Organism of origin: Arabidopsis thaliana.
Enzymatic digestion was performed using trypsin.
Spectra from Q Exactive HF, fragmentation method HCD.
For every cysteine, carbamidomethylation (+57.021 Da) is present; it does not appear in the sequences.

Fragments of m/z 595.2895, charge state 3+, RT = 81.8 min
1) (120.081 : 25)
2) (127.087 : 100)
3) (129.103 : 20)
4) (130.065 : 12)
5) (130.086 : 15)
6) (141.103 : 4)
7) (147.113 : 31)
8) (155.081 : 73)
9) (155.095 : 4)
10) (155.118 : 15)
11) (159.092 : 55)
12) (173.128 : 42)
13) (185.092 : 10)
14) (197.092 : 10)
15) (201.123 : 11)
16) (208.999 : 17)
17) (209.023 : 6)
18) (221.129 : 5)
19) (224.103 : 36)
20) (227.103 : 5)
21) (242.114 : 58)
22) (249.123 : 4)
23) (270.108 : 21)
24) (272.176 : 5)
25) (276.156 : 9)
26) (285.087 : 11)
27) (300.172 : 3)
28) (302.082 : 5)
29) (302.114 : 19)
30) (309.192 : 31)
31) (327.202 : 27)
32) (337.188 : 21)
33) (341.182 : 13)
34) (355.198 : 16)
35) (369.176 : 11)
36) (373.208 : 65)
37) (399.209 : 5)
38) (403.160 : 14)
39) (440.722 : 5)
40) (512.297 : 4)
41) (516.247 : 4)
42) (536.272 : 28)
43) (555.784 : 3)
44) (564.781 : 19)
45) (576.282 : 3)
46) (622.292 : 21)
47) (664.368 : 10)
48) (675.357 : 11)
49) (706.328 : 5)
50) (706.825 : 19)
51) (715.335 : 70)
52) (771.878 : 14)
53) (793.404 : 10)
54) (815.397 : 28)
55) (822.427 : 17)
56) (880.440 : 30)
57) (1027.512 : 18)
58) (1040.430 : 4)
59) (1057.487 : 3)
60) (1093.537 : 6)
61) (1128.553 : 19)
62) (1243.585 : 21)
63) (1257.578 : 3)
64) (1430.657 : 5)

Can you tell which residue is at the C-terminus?
That is lysine (K).

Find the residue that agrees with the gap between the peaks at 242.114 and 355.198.
The residue mass of leucine or isoleucine (L/I) is 113.084, which matches the gap of 113.084.

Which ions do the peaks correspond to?
y1	147.11
y2	276.16
y3	373.21
y4	536.27
y5	664.37
y6	793.40
y7	880.44
y7++	440.72
y8	1027.51
y9	1128.55
y9++	564.78
y10	1243.59
y10++	622.29
y11++	715.34
y12++	771.88
y13++	815.40
y14+++	576.28
b2	155.08
b3	242.11
b4	355.20
b12++	706.33
y1-H2O	129.10
y1-NH3	130.09
y11-NH3++	706.83
b3-H2O	224.10
b4-H2O	337.19
a2	127.09
a4	327.20
internal-SI-CO	173.13
internal-PS	185.09
internal-SI	201.12
internal-TF-CO	221.13
internal-PE	227.10
internal-TF	249.12
internal-IW-CO	272.18
internal-IW	300.17
internal-WD	302.11
internal-WDT	403.16
internal-IWDT	516.25
imm(F)	120.08
imm(W)	159.09

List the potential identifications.
GPSIWDTFSEKYPEK
Reliability: 0.99